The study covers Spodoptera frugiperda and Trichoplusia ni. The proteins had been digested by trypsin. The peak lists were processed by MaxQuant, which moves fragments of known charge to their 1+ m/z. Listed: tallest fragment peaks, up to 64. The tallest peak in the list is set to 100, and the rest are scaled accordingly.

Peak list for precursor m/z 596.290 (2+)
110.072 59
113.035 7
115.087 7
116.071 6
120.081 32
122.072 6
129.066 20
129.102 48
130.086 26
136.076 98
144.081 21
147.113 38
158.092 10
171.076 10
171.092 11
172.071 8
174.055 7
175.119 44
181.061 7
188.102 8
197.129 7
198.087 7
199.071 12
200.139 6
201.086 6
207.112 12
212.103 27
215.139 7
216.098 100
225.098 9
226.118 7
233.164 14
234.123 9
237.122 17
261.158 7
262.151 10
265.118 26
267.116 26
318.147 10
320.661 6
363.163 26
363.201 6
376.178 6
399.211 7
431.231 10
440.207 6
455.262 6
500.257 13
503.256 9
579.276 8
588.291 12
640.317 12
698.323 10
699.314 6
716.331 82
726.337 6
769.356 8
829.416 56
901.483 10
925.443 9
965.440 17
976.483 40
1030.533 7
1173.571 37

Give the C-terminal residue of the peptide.
Arginine [R].

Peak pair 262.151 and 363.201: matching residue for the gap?
The spacing of 101.050 matches threonine (T), whose residue mass is 101.048.

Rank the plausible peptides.
TNFIESHTSR
Estimated confidence: 0.99

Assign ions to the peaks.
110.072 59 Imm-H
113.035 7 ?
115.087 7 ?
116.071 6 ?
120.081 32 Imm-F
122.072 6 ?
129.066 20 ?
129.102 48 ?
130.086 26 ?
136.076 98 ?
144.081 21 ?
147.113 38 ?
158.092 10 y1-NH3
171.076 10 ?
171.092 11 ?
172.071 8 ?
174.055 7 ?
175.119 44 y1
181.061 7 ?
188.102 8 a2
197.129 7 ?
198.087 7 b2-H2O
199.071 12 b2-NH3
200.139 6 ?
201.086 6 ?
207.112 12 ?
212.103 27 ?
215.139 7 ?
216.098 100 b2
225.098 9 int. SH
226.118 7 ?
233.164 14 int. FI-CO
234.123 9 ?
237.122 17 ?
261.158 7 int. FI
262.151 10 y2
265.118 26 ?
267.116 26 ?
318.147 10 ?
320.661 6 ?
363.163 26 b3
363.201 6 y3
376.178 6 ?
399.211 7 ?
431.231 10 ?
440.207 6 ?
455.262 6 ?
500.257 13 y4
503.256 9 ?
579.276 8 ?
588.291 12 ?
640.317 12 ?
698.323 10 y6-H2O
699.314 6 ?
716.331 82 y6
726.337 6 ?
769.356 8 ?
829.416 56 y7
901.483 10 ?
925.443 9 ?
965.440 17 ?
976.483 40 y8
1030.533 7 ?
1173.571 37 ?

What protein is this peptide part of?
U5 small nuclear ribonucleoprotein 200 kDa helicase (LOC118278145, A0A9R0E0K4, Spodoptera frugiperda), residues 1480 to 1489; the same sequence is also encoded elsewhere (other genes: 2).

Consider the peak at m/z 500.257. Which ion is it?
m/z 500.257 represents y4, namely the last 4 residues (HTSR), charge 1+.